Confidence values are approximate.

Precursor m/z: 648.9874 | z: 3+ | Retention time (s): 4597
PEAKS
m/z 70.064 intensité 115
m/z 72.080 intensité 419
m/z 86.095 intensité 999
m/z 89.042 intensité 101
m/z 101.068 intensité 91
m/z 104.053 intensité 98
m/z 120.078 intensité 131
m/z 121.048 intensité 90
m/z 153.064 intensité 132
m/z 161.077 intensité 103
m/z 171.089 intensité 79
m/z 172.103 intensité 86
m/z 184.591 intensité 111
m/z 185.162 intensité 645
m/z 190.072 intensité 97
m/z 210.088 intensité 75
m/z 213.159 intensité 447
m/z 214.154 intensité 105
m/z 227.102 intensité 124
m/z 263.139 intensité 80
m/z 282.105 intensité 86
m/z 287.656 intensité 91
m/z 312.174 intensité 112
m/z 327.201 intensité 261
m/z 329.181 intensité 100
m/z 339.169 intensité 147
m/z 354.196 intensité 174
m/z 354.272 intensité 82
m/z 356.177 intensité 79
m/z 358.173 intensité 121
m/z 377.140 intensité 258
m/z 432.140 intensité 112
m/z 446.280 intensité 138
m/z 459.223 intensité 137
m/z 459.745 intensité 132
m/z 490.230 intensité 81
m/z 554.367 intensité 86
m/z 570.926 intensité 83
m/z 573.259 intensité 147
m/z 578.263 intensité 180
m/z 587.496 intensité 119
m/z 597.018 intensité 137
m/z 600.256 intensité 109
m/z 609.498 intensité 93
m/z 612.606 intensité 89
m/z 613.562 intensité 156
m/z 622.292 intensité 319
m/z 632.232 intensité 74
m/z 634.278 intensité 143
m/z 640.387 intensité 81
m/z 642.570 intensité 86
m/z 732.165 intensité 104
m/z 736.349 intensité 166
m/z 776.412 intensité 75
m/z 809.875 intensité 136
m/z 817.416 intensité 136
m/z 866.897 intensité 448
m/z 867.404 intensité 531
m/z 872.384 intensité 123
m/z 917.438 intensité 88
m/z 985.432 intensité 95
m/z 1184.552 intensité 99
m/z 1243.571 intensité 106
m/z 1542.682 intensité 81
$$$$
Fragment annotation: 70.064 immonium P; 72.080 immonium V; 86.095 immonium L/I; 120.078 immonium F; 185.162 a2; 213.159 b2; 263.139 int. YV; 287.656 y4++; 312.174 y2; 327.201 b3; 459.223 y7++; 490.230 int. INFD; 578.263 y14+++; 622.292 y10++; 736.349 y12++; 809.875 y13++; 866.897 y14++; 867.404 y14++ 13C; 917.438 y7; 1243.571 y10
Assignment: VINFDLPNDIDDYVHR (0.90)
Modified residues: none
Formula: C87H129N23O28
Calculated monoisotopic mass: 1943.9377 Da
Precursor mass error: +1.4 ppm
Share of listed intensity explained: 53%
Bonds covered: 7 of 15
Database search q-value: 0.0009
From protein: RNA helicase (L484_007324, W9REH8)
Protein positions: 477-492
Precursor neutral mass: 1943.940 Da
Order not fixed by the main ion series: V1-I2, D5-L6, P7-D9, I10-D12, Y13-V14, H15-R16

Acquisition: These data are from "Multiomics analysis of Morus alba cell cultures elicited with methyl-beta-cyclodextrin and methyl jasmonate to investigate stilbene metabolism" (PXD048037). This one is from Morus alba. Sample details: material: suspension culture cells; extract: total protein, phenol extraction, tryptic digest. The digest was prepared with trypsin. Mass spectrometer: 6550 iFunnel Q-TOF LC/MS. Fragmentation method: CID.